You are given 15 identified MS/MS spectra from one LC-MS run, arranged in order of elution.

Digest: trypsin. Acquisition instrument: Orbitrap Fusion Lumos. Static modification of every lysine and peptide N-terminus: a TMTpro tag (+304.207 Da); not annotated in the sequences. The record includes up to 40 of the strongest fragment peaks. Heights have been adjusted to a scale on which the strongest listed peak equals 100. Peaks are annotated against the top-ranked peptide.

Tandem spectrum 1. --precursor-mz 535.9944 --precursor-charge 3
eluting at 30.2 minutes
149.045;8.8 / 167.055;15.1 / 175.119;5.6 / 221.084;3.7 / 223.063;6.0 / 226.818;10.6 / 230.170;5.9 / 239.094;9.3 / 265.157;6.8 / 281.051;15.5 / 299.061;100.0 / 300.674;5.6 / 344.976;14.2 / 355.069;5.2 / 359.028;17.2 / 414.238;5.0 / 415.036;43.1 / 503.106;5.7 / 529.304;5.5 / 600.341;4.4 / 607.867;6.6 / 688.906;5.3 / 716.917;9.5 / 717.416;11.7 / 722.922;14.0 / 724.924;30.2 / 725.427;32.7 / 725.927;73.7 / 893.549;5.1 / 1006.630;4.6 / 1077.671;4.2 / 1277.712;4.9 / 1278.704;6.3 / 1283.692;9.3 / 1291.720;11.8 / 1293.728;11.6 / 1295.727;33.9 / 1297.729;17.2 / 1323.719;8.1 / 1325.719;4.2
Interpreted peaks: 265.157: b2²⁺ | 607.867: y8²⁺ | 300.674: b3²⁺ | 175.119: y1 | 529.304: b2 | 893.549: y5 | 414.238: b5²⁺ | 1006.630: y6 | 600.341: b3 | 1077.671: y7
Best hit: SHALNATKR
Confidence: 0.90
Close rivals: -

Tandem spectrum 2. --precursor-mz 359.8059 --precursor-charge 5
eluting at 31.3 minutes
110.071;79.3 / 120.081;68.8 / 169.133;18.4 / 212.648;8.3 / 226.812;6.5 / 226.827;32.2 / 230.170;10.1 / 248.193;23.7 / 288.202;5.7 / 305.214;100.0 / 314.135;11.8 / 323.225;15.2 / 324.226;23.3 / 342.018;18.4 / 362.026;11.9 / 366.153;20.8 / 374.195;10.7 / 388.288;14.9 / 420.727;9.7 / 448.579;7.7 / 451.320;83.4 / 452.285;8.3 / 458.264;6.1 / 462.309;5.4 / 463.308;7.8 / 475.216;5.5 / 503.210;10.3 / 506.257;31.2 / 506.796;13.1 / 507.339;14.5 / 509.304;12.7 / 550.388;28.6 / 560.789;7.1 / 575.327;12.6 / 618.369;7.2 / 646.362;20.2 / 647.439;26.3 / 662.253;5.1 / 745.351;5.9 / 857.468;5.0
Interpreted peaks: 305.214: tag ion | 451.320: y1 | 110.071: imm H | 120.081: imm F | 506.257: b7²⁺ | 550.388: y2 | 647.439: y3 | 324.226: y3²⁺ | 366.153: internal HGGN | 646.362: b3 | 506.796: y7²⁺ | 509.304: b2 | 575.327: y8²⁺ | 420.727: b5²⁺ | 452.285: b1 | 448.579: y10³⁺ | 618.369: a3
Best hit: FGHHGGNHPVK
Confidence: 0.99
Close rivals: -

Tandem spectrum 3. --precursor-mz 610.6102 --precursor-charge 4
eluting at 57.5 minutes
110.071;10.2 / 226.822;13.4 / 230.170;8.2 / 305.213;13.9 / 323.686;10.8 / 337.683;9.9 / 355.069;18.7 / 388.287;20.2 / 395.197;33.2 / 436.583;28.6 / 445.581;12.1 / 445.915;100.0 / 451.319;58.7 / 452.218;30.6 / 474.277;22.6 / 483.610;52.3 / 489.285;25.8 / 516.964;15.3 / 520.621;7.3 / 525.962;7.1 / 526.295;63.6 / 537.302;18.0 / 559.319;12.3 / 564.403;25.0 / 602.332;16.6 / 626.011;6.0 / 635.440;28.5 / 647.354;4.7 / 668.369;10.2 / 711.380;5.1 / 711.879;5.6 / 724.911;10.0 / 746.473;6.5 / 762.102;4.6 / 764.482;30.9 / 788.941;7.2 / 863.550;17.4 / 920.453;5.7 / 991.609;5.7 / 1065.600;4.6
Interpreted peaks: 445.915: b6³⁺ | 526.295: b8³⁺ | 451.319: y1 | 483.610: b7³⁺ | 395.197: b4²⁺ | 764.482: y4 | 452.218: b5²⁺ | 635.440: y3 | 564.403: y2 | 537.302: b2 | 863.550: y5 | 602.332: b10³⁺ | 305.213: tag ion | 559.319: b9³⁺ | 110.071: imm H | 668.369: b6²⁺ | 724.911: b7²⁺ | 337.683: b3²⁺ | 788.941: b8²⁺ | 746.473: y4-H2O | 626.011: b11³⁺ | 991.609: y6
Best hit: MTHDNKLQVEAIK
Confidence: 0.99
Close rivals: -

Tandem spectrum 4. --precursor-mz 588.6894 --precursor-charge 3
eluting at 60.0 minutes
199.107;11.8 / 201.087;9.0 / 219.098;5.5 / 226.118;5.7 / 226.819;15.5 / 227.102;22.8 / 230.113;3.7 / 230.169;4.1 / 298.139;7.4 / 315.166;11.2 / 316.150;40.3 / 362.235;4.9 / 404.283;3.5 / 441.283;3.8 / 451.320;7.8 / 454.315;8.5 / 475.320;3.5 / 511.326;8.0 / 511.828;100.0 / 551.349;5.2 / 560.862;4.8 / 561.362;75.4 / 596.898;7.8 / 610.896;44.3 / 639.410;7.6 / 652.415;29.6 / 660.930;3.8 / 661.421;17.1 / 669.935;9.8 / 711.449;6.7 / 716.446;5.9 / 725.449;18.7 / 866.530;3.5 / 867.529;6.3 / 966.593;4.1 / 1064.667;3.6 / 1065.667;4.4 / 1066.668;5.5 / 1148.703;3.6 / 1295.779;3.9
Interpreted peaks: 511.828: b4²⁺ | 561.362: b5²⁺ | 610.896: b6²⁺ | 652.415: b7-H2O²⁺ | 725.449: b8²⁺ | 661.421: b7²⁺ | 315.166: y3 | 201.087: y2-NH3 | 454.315: b3²⁺ | 298.139: y3-NH3 | 716.446: b8-H2O²⁺ | 226.118: internal QP | 362.235: b1 | 230.113: internal TQ | 475.320: b2
Best hit: GIKDVVTQPQA
Confidence: 0.99
Close rivals: -

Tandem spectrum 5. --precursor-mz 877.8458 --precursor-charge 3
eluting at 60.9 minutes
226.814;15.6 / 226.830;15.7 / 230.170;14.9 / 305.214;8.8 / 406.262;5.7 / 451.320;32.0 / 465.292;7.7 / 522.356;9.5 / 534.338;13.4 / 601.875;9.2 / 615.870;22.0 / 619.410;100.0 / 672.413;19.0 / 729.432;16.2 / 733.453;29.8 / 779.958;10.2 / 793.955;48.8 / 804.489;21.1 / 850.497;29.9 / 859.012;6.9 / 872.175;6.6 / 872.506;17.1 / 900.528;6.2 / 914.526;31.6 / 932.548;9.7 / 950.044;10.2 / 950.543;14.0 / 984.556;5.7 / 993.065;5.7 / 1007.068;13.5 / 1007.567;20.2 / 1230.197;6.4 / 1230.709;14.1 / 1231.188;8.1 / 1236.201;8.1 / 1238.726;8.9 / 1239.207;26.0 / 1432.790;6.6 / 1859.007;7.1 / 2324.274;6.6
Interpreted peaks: 619.410: y3 | 793.955: b8²⁺ | 451.320: y1 | 914.526: b10²⁺ | 850.497: b9²⁺ | 733.453: y4 | 615.870: b5²⁺ | 804.489: y5 | 1007.567: b12²⁺ M+1 | 672.413: b6²⁺ | 872.506: parent-NH3³⁺ M+1 | 729.432: b7²⁺ | 950.543: b11²⁺ M+1 | 1007.068: b12²⁺ | 534.338: b4²⁺ | 950.044: b11²⁺ | 932.548: y6 | 522.356: y2 | 305.214: tag ion | 872.175: parent-NH3³⁺ | 406.262: b1
Best hit: TTQKYINELQANPAK
Confidence: 0.99
Close rivals: -

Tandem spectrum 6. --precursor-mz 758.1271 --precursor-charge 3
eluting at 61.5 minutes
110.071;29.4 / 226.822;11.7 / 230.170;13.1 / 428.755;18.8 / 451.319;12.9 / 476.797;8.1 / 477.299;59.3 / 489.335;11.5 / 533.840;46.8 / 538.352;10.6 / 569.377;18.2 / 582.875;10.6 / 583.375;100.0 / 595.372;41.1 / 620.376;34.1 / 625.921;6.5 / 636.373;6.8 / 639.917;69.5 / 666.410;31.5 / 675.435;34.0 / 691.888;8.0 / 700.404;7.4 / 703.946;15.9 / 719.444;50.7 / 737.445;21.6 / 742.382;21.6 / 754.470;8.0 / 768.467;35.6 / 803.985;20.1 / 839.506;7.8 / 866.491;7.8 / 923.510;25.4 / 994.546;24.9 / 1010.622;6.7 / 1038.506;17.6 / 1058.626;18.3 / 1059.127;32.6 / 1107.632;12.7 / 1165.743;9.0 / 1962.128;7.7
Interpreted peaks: 583.375: b5²⁺ | 639.917: b6²⁺ | 477.299: b3²⁺ | 533.840: b4²⁺ | 595.372: y3 | 768.467: b9²⁺ | 675.435: b7²⁺ | 666.410: y4 | 923.510: y7 | 994.546: y8 | 737.445: y5 | 803.985: b10²⁺ | 703.946: b8²⁺ | 451.319: y1 | 1107.632: y9 | 538.352: y2 | 1165.743: b5 | 839.506: b11²⁺ | 866.491: y6
Best hit: KTDLVIAGEAAGSK
Confidence: 0.99
Close rivals: -

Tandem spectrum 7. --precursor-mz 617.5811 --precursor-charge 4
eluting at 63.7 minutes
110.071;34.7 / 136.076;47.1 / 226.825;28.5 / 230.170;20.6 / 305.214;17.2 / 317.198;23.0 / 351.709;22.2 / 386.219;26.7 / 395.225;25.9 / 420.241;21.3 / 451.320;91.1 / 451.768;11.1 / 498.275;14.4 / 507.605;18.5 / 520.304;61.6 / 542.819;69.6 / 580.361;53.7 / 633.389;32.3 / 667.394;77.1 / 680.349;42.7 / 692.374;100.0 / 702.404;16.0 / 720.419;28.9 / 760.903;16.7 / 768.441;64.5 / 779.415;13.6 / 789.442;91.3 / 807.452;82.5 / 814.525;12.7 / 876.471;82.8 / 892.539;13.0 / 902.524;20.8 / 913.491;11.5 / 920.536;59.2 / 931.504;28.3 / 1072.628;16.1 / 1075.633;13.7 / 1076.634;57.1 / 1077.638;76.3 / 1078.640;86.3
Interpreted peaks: 692.374: b7²⁺ | 876.471: y7 | 542.819: b4²⁺ | 680.349: y5 | 110.071: imm H | 507.605: b8³⁺ | 305.214: tag ion | 760.903: b8²⁺ | 779.415: y6
Best hit: SMEKPSDHAPVWATFR
Confidence: 0.90
Close rivals: -
Likely also present: TNLSSLYTSEK (3+, m/z 617.68): 451.320: y1 | 520.304: b2 | 580.361: y2 | 633.389: b3 | 667.394: y3 | 720.419: b4 | 768.441: y4 | 807.452: b5 | 920.536: b6 | 931.504: y5

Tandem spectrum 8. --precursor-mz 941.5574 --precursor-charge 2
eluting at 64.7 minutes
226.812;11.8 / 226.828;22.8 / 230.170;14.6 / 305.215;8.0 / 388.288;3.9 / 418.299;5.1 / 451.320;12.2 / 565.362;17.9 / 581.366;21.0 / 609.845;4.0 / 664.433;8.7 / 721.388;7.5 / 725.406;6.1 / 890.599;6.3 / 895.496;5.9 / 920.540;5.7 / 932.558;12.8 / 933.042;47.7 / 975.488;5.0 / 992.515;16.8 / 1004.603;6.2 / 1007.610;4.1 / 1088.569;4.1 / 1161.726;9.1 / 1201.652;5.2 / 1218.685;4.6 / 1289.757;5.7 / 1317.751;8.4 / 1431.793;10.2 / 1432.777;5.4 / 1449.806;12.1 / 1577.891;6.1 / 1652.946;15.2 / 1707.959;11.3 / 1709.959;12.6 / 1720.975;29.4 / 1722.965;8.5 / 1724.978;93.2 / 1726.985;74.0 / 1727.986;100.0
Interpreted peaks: 933.042: parent-NH3²⁺ | 581.366: y7²⁺ | 565.362: y2 | 992.515: b6 | 932.558: parent-H2O²⁺ | 451.320: y1 | 1431.793: b10 | 1161.726: y7 | 664.433: y3 | 1317.751: b9 | 305.215: tag ion | 721.388: b4 | 890.599: y5 | 1289.757: a9 | 1201.652: b8-NH3 | 418.299: b1 | 975.488: b6-NH3 | 1218.685: b8 | 1088.569: b7-NH3 | 609.845: b8²⁺
Best hit: LGMDRDIIVNK
Confidence: 0.99
Close rivals: -

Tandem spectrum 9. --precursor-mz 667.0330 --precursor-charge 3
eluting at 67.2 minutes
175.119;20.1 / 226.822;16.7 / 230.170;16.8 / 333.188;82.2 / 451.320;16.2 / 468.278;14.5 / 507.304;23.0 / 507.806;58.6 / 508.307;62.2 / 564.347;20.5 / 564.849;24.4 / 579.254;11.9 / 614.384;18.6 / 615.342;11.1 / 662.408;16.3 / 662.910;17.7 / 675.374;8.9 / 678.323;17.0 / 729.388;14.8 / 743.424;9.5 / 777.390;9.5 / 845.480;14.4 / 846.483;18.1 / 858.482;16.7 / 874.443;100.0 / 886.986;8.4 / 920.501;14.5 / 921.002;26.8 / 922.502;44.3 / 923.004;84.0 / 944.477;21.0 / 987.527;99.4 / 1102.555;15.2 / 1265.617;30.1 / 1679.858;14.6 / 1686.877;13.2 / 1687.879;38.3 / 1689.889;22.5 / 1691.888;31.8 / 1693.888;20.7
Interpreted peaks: 944.477: b5 | 614.384: y2 | 451.320: y1 | 729.388: b3 | 468.278: b1 | 615.342: b2 | 743.424: y3
Best hit: YFNSQIAQEYK
Confidence: 0.90
Close rivals: -

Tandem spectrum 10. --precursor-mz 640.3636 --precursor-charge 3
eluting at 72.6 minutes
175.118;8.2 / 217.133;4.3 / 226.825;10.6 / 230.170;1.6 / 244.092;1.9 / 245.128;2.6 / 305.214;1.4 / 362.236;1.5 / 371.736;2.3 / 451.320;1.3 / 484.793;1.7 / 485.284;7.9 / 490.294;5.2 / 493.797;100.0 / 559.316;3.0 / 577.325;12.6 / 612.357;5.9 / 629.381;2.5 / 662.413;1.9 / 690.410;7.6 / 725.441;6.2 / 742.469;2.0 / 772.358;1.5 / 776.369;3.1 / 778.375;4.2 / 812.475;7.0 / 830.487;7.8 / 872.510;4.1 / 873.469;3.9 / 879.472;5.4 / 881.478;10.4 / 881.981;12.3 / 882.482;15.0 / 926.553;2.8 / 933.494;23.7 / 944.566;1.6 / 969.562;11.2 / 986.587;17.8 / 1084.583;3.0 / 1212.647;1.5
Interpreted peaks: 493.797: y8²⁺ | 933.494: b6 | 986.587: y8 | 577.325: b3 | 969.562: y8-NH3 | 175.118: y1 | 485.284: y8-NH3²⁺ | 690.410: b4 | 725.441: y6-NH3 | 612.357: y5-NH3 | 490.294: b2 | 217.133: internal PF-CO | 872.510: y7-NH3 | 559.316: b3-H2O | 1084.583: y9-NH3 | 245.128: internal PF | 629.381: y5 | 371.736: y6²⁺ | 742.469: y6 | 244.092: internal QD | 662.413: a4 | 362.236: b1 | 1212.647: y10-NH3 | 305.214: tag ion
Best hit: GQSLQDPFLNALRR
Confidence: 0.99
Close rivals: -

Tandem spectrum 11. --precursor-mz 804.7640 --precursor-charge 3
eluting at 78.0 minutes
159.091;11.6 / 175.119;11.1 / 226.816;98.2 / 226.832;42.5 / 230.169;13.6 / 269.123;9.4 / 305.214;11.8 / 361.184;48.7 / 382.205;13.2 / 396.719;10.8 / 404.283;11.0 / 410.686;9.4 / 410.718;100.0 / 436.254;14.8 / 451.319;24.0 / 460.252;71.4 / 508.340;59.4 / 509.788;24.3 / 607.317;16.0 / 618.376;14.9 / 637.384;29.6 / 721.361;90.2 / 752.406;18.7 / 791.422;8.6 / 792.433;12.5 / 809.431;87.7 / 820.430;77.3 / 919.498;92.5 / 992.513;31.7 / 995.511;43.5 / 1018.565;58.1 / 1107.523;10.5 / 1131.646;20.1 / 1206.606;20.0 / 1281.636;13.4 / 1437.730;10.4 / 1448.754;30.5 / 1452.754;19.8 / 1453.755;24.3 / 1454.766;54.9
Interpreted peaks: 919.498: b6 | 721.361: b4 | 809.431: y5 | 820.430: b5 | 508.340: y2 | 1018.565: b7 | 995.511: y6 | 637.384: y3 | 451.319: y1 | 1131.646: b8 | 1206.606: y8-H2O | 752.406: y4 | 607.317: b3 | 436.254: b1 | 1281.636: y9 | 792.433: a5 | 305.214: tag ion | 159.091: imm W | 791.422: y5-H2O
Best hit: MGNNVVVLGTQWGDEGK
Confidence: 0.99
Close rivals: -

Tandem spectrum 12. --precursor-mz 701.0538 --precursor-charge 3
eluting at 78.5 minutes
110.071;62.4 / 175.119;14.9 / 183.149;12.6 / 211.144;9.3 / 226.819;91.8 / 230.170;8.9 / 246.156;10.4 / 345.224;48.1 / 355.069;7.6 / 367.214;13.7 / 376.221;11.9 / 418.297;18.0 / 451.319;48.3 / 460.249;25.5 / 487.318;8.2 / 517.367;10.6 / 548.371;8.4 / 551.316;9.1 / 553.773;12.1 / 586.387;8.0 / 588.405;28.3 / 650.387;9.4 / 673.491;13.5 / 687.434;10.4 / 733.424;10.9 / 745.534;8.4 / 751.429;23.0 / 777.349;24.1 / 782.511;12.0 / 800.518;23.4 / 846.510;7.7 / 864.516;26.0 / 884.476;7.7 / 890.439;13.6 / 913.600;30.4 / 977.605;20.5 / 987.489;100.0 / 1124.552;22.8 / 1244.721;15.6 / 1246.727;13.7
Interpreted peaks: 987.489: y9 | 110.071: imm H | 345.224: y3 | 913.600: b6-CH4SO | 864.516: b5 | 460.249: y4 | 777.349: y7 | 800.518: b5-CH4SO | 751.429: b4 | 1124.552: y10 | 977.605: b6 | 175.119: y1 | 890.439: y8 | 183.149: internal PI-CO | 553.773: y10-H2O²⁺ | 733.424: b4-H2O | 687.434: b4-CH4SO | 650.387: b3 | 211.144: internal PI | 551.316: b2 | 487.318: b2-CH4SO | 586.387: b3-CH4SO | 846.510: b5-H2O
Best hit: M(+15.99)VVTLIHPIAMDDGLR
Confidence: 0.99
Close rivals: -

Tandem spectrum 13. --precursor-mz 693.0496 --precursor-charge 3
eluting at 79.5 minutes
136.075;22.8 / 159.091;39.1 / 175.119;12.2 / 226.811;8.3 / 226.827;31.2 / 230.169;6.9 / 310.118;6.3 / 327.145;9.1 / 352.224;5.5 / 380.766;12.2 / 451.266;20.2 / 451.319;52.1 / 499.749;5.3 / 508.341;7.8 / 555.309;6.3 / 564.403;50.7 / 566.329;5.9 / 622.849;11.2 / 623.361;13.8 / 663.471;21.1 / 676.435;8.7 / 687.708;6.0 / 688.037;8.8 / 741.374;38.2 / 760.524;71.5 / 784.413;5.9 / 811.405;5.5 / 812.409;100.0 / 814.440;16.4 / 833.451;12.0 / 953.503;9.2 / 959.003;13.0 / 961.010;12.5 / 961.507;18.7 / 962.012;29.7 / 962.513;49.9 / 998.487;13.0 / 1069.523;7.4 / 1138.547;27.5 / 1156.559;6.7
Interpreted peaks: 136.075: imm Y | 451.266: y3 | 175.119: y1 | 833.451: y7 | 622.849: b8²⁺ | 352.224: b3²⁺
Best hit: LRELAENNPLGDYLR
Confidence: 0.90
Close rivals: -

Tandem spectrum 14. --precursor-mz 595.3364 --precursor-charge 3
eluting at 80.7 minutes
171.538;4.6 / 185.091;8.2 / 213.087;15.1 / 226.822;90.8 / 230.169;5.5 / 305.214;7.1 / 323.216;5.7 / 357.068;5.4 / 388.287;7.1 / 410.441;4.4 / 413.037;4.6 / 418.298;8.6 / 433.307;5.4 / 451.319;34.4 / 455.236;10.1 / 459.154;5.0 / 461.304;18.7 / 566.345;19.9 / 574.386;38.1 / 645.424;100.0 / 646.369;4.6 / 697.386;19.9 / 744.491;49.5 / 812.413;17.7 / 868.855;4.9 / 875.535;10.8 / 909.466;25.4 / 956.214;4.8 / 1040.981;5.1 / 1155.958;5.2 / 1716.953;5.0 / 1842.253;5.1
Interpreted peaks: 645.424: b4 | 744.491: b5 | 574.386: b3 | 451.319: y1 | 909.466: y5 | 697.386: y3 | 566.345: y2 | 461.304: b2 | 812.413: y4 | 213.087: internal PD | 875.535: b6 | 455.236: y5²⁺ | 185.091: internal PD-CO | 305.214: tag ion | 433.307: a2 | 459.154: internal PDMD
Best hit: GVLAVMPDMDK
Confidence: 0.99
Close rivals: -

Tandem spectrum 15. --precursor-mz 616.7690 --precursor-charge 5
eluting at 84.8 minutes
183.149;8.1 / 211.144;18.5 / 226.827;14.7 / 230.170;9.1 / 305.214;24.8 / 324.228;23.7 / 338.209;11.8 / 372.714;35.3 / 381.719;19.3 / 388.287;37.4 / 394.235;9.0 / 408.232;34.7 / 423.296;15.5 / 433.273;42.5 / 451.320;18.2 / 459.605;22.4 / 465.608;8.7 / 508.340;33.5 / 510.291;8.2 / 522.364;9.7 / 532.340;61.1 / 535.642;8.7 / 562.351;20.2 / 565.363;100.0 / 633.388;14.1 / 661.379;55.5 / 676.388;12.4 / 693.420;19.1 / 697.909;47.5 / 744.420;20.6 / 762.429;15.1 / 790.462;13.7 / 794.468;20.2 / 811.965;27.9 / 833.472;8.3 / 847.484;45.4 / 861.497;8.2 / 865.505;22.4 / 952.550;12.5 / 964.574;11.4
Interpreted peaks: 565.363: y3 | 532.340: b3 | 661.379: b4 | 697.909: b8²⁺ | 847.484: b11²⁺ | 433.273: b2 | 508.340: y2 | 811.965: b10²⁺ | 305.214: tag ion | 324.228: internal PLI | 865.505: y6 | 744.420: b5-H2O | 794.468: y5 | 562.351: internal EK | 693.420: y4 | 211.144: internal PL | 451.320: y1 | 423.296: internal PLIV | 762.429: b5 | 633.388: a4 | 790.462: internal EKLD | 952.550: b13²⁺ | 676.388: y4-NH3 | 964.574: y7 | 522.364: internal PLIVV | 833.472: b6 | 183.149: internal PL-CO
Best hit: GAVETAEKLDAPLIVVATQGGK
Confidence: 0.99
Close rivals: -